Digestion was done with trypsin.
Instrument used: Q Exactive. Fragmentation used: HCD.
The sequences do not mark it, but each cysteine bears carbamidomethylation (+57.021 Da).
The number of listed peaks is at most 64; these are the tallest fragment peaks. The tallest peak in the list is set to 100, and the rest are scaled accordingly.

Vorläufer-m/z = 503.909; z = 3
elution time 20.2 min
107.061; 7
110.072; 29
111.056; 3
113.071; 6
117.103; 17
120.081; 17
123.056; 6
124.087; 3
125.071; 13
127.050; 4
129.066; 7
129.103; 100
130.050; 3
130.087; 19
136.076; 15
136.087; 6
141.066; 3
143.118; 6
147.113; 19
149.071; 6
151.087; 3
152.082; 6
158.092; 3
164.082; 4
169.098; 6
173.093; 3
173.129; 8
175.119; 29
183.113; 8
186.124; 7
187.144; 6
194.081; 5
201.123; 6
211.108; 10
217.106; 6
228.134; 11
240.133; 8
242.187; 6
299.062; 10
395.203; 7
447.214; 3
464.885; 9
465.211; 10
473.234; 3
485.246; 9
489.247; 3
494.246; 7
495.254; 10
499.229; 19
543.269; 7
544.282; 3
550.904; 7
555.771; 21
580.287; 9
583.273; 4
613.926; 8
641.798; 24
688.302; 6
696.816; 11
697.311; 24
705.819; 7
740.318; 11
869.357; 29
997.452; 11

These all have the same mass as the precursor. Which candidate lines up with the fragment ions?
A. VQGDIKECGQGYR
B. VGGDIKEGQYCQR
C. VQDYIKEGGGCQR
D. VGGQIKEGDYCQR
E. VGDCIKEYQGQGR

Answer: A

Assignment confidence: 99%
Peaks accounted for: 136.076 is imm Y, 158.092 is y1-NH3, 175.119 is y1, 211.108 is b2-NH3, 228.134 is b2, 395.203 is y3, 495.254 is b5-H2O, 499.229 is y8++, 555.771 is y9++, 580.287 is y5, 641.798 is y11++, 696.816 is y12-H2O++, 697.311 is y12-NH3++, 705.819 is y12++, 740.318 is y6, 869.357 is y7, 997.452 is y8